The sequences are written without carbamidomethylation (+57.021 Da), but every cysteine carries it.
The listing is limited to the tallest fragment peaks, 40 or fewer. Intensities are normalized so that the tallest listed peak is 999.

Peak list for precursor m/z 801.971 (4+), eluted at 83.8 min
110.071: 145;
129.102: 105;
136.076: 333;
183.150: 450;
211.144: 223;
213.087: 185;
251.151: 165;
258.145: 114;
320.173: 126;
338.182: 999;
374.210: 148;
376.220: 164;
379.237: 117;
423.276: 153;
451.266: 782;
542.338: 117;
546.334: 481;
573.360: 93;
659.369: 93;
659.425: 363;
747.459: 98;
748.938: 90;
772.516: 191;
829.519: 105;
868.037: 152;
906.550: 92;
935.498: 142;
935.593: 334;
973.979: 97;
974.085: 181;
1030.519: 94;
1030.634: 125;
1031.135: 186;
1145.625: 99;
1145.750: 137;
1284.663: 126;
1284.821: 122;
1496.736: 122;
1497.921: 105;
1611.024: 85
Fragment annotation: 376.220 (y3+ +TQK), 546.334 (y5+ +GL), 573.360 (y10++), 338.182 (b3+ +SLH), 451.266 (b4+ +L), 129.102 (y1-H2O+), 258.145 (y2-NH3+), 1030.634 (y9-H2O+), 320.173 (b3-H2O+), 183.150 (int. LP-CO), 211.144 (int. LP), 213.087 (int. PD), 251.151 (int. LH), 374.210 (int. PIY), 379.237 (int. PPLA), 110.071 (immonium H), 136.076 (immonium Y)
Top hit: SLHLPPLAPGFLHLLQPDLPIYLLGLTQK - low
Precursor neutral mass: 3203.855 Da

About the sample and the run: The sample material stems from Homo sapiens. Experimental condition: clinical group: histologically normal; time: adult; material: adrenal gland; extract: SDS-PAGE gel protein fractionation; method: gel fractionation, LTQ Orbitrap Elite; fraction: 14. Digestion: trypsin. Fragmented by HCD.